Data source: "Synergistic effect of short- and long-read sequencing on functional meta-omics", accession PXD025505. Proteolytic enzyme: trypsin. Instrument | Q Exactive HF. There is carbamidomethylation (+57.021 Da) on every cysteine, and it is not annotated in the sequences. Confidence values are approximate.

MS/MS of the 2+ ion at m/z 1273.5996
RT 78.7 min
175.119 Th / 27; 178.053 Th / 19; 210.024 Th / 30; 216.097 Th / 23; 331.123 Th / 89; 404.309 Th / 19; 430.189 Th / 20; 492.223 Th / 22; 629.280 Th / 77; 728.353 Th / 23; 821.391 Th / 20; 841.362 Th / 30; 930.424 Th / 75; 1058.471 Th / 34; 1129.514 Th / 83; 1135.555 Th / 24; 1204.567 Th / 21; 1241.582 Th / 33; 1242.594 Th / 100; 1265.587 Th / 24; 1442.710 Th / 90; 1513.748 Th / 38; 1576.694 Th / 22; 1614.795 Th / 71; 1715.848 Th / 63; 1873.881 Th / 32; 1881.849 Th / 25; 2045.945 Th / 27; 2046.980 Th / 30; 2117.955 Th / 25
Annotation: 175.119: y1 | 216.097: b2 | 331.123: b3 | 430.189: b4 | 492.223: y4 | 629.280: y5 | 728.353: y6 | 841.362: y7-H2O | 930.424: y8 | 1058.471: y9 | 1129.514: y10 | 1242.594: y11 | 1442.710: y13 | 1513.748: y14 | 1614.795: y15 | 1715.848: y16 | 1873.881: y18 | 2045.945: y20
Peptide call: TNDVAGDGTTTATVLAQAMVHEGMR - almost certain, 99%
Monoisotopic mass: 2545.1901 Da; Precursor mass error: -2.1 ppm; Cleavages seen: 17 of 24; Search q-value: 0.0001